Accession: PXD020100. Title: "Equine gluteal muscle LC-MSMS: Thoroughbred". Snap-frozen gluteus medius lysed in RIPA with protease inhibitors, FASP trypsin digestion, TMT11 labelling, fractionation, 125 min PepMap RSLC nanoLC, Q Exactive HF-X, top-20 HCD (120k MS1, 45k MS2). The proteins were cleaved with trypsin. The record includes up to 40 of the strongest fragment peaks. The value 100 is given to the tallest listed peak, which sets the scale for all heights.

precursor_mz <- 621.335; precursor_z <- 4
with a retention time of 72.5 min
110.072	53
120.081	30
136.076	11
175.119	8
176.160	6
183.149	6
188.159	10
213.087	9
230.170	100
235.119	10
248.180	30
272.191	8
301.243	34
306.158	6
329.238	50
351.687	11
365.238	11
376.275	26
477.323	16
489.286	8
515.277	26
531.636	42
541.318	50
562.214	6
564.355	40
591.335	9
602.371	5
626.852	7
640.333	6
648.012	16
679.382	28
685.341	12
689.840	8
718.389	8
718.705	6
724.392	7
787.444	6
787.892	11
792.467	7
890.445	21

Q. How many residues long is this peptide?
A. It has 17 residues.

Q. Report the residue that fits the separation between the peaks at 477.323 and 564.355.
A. Peak-to-peak difference 87.032; matches serine (S), residue mass 87.032.

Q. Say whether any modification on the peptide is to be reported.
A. Yes. On the peptide: a TMT 6/10/11-plex tag on the N-terminus and a TMT 6/10/11-plex tag on K17.

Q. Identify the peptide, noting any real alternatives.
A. [+229.1629]-VPDFSDYRRPEVLDSTK[+229.1629] 99%

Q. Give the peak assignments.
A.
* 120.081 = F immonium
* 136.076 = Y immonium
* 213.087 = internal-PD
* 230.170 = cleaved tag
* 301.243 = a1
* 329.238 = b1
* 376.275 = y1
* 477.323 = y2
* 531.636 = y11+++
* 541.318 = b3
* 562.214 = internal-PDFSD
* 564.355 = y3
* 640.333 = b14+++
* 648.012 = y14+++
* 679.382 = y4
* 718.705 = y16+++
* 787.892 = b11-NH3++
* 792.467 = y5
* 890.445 = b6

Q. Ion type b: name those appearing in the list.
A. b1, b3, b6 and b14.

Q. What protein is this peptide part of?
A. Cytochrome b-c1 complex subunit Rieske, mitochondrial (UQCRFS1, F6QGE9), residues 85 to 101; the same sequence is also encoded elsewhere (other genes: 1).